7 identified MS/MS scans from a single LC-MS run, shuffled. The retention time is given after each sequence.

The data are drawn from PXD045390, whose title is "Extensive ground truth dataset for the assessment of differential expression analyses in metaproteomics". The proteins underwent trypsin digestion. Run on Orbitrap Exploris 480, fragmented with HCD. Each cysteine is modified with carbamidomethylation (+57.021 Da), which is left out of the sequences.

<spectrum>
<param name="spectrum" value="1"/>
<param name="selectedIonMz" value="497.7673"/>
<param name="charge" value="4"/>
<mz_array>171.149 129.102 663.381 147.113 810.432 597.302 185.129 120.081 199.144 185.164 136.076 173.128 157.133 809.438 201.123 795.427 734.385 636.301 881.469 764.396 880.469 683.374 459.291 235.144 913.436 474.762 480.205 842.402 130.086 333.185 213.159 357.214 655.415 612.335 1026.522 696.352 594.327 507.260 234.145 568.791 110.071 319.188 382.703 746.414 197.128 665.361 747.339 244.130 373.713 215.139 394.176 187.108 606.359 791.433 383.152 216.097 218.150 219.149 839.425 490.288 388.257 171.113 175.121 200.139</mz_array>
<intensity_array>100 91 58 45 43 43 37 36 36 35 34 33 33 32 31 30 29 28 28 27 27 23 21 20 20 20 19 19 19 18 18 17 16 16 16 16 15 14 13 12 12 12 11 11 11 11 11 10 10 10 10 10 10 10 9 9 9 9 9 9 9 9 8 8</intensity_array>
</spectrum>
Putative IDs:
  VVLVDRNEDALKEICSK [secure]
Interpreted peaks: y1-H2O 129.102; y1-NH3 130.086; y1 147.113; a2 171.149; b2 199.144; y2 234.145; y6++ 382.703; y3 394.176; y8++ 474.762; y4 507.260; y15+++ 597.302; y5 636.301; y6 764.396
Apparently also in the isolation window: KDIPGTAM(+15.99)GFAGLAK (3+, m/z 498.27): y2 218.150; b2 244.130; b3 357.214; y4 388.257; y5 459.291; y6 606.359; b6 612.335; y7 663.381; b7 683.374
tR = 68.9 min

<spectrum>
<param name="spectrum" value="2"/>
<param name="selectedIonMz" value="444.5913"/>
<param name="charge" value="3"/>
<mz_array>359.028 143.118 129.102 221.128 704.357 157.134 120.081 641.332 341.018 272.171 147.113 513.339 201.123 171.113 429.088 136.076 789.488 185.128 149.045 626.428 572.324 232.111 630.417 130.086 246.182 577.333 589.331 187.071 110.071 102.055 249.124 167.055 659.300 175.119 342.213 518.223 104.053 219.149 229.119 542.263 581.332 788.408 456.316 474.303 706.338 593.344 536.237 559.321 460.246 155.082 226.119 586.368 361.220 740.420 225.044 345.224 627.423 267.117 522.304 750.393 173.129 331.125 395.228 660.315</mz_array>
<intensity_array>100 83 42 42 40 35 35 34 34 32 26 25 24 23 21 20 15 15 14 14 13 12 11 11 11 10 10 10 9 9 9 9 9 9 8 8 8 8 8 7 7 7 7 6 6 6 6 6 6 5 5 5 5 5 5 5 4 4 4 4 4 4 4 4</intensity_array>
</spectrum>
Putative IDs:
  AVEDKYIGPLVK [secure]
Interpreted peaks: immonium E 102.055; y1-H2O 129.102; y1-NH3 130.086; immonium Y 136.076; a2 143.118; y1 147.113; b2 171.113; y2 246.182; y4 456.316; y5 513.339; internal EDKY 536.237; y10-H2O++ 572.324; y10++ 581.332; y6 626.428; b6 706.338; y7 789.488
Apparently also in the isolation window: ALDDLVSR (2+, m/z 444.74): y1 175.119; b2 185.128; y3 361.220; y4 474.303; y5 589.331; y6 704.357
tR = 66.1 min

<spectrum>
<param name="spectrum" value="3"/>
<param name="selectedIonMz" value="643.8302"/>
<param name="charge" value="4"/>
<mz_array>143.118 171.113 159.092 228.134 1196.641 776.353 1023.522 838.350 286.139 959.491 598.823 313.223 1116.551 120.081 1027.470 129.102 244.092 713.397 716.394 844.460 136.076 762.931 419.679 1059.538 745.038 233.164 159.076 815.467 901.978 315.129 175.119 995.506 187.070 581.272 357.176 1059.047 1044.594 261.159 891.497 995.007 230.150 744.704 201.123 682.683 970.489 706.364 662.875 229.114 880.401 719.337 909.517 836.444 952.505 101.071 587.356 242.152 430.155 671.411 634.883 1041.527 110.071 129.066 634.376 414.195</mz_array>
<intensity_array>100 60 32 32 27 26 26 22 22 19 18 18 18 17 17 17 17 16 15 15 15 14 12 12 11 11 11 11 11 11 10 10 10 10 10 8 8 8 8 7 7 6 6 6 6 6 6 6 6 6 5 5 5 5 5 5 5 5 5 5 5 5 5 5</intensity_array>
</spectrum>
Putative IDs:
  VAGIDAGADDYVTKPFHVEEVLAR [secure]
Interpreted peaks: internal AG-CO 101.071; immonium H 110.071; immonium F 120.081; internal AG 129.066; immonium Y 136.076; a2 143.118; internal DA-CO 159.076; b2 171.113; y1 175.119; internal DA 187.070; internal VT 201.123; b3 228.134; internal TK 230.150; internal AGI 242.152; internal DAG 244.092; internal GID 286.139; internal DAGA 315.129; internal AGID 357.176; y5 587.356; y10++ 598.823; y11++ 662.875; y18+++ 682.683; y19+++ 706.364; y12++ 713.397; y6 716.394; y20+++ 744.704; y20+++ 13C 745.038; y13++ 762.931; y7 815.467; y14++ 844.460; y15++ 901.978; y16++ 959.491; y17++ 995.007; y17++ 13C 995.506; y18++ 1023.522; y19++ 1059.047; y20++ 1116.551; y10 1196.641
tR = 100.0 min

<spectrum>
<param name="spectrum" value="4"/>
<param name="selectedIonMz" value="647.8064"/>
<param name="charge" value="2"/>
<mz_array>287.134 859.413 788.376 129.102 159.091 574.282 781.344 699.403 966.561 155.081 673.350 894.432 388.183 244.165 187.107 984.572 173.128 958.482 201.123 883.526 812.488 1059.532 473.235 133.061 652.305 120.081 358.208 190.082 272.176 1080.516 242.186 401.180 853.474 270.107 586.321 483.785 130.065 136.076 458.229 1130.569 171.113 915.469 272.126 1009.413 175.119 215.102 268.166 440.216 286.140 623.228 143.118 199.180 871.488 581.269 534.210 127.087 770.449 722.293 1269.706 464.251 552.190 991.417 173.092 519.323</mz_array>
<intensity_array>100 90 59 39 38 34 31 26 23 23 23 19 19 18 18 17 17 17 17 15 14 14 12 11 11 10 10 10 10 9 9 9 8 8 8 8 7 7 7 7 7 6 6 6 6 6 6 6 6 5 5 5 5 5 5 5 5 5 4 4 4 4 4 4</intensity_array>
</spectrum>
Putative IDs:
  DVWIEAYNER [secure]
Interpreted peaks: immonium Y 136.076; immonium W 159.091; y1 175.119; a2 187.107; b2 215.102; y2-NH3 287.134; b3 401.180; y4 581.269; y5 652.305; y6 781.344; b7-H2O 859.413; y7 894.432; y8 1080.516
Apparently also in the isolation window: LKEGTGILATVADVTDNPK (3+, m/z 648.02): b2 242.186; y2 244.165; y3 358.208; y4 473.235; y5 574.282; b6 586.321; y6 673.350; b7 699.403; y7 788.376; b8 812.488; b9 883.526; y9 958.482; b10 984.572; y10 1059.532; y11 1130.569; b13 1269.706
tR = 87.9 min

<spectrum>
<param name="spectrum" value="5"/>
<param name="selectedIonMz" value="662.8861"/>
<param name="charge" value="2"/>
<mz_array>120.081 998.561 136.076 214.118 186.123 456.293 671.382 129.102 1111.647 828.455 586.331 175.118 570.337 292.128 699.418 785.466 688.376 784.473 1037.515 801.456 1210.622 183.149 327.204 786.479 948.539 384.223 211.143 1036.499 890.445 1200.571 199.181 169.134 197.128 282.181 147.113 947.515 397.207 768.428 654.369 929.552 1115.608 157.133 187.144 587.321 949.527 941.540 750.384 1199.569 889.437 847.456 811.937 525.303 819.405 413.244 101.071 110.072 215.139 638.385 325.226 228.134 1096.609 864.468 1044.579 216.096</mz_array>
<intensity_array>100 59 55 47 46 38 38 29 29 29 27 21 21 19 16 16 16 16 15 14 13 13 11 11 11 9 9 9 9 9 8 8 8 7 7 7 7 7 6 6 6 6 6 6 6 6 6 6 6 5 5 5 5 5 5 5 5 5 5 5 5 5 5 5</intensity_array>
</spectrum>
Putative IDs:
  NVIGIELPNVTR [secure]
Interpreted peaks: y1 175.118; a2 186.123; b2 214.118; b3 327.204; b4 384.223; y5 586.331; precursor-NH3++ 654.369; y6 699.418; y7 828.455; y8 941.540; y9 998.561; y10 1111.647
Apparently also in the isolation window: SGFASPVKDFYLTNPIAR (3+, m/z 661.68): b3 292.128; y4 456.293; y5 570.337; y6 671.382; b9 889.437; b11 1199.569
tR = 101.4 min

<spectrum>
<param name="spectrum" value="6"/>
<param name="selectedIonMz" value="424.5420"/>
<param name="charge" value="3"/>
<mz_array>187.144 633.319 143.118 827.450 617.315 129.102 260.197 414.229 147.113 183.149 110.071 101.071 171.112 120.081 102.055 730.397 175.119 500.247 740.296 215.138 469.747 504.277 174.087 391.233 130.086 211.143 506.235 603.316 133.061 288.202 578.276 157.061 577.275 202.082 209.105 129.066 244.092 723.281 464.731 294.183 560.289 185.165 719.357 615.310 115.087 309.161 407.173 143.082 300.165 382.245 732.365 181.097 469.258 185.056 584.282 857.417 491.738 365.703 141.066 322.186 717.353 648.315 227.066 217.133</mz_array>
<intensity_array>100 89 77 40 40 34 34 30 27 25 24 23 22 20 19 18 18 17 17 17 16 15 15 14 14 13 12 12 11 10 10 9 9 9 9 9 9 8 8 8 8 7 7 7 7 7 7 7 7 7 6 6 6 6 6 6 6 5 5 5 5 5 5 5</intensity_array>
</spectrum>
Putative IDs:
  NSDQPLGHTFR [secure]
Interpreted peaks: immonium Q 101.071; immonium H 110.071; immonium F 120.081; a2 174.087; y1 175.119; b2-NH3 185.056; b2 202.082; y5++ 309.161; y2 322.186; y6++ 365.703; y7++ 414.229; y8-H2O++ 469.258; y8-NH3++ 469.747; y4 560.289; y5 617.315; y6 730.397; y7 827.450
tR = 45.0 min

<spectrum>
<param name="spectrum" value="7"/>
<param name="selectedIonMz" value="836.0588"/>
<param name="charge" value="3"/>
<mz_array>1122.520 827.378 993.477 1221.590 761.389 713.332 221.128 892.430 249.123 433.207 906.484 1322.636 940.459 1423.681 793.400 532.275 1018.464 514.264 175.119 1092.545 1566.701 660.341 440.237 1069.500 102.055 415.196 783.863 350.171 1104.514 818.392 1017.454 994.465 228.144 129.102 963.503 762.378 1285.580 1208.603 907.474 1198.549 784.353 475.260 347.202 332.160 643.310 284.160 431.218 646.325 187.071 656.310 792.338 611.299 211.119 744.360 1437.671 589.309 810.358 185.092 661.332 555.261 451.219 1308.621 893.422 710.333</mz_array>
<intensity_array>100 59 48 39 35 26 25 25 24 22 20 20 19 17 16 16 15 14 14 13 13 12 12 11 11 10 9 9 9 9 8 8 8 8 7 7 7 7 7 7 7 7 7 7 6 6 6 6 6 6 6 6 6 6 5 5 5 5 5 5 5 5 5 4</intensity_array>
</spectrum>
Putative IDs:
  ARPTYGFLGEESEEINGTDGAHR [secure]
Interpreted peaks: immonium E 102.055; y1 175.119; b2-NH3 211.119; b2 228.144; y4 440.237; y5 555.261; b5 589.309; b11++ 611.299; b6 646.325; y6 656.310; b13-H2O++ 710.333; y7 713.332; b14++ 783.863; y15-NH3++ 792.338; b7 793.400; y8-NH3 810.358; y8 827.378; b8 906.484; y9 940.459; b9 963.503; y10 1069.500; b10 1092.545; y11 1198.549; b11 1221.590; y12 1285.580; b12 1308.621; b13 1437.671; b14 1566.701
Apparently also in the isolation window: TFTTVETMTNAQTAR (2+, m/z 836.40): b2 249.123; y3 347.202; b3 350.171; b4 451.219; y4 475.260; y6 660.341; y7 761.389; y8 892.430; y9 993.477; y10 1122.520; y12 1322.636; y13 1423.681
tR = 68.4 min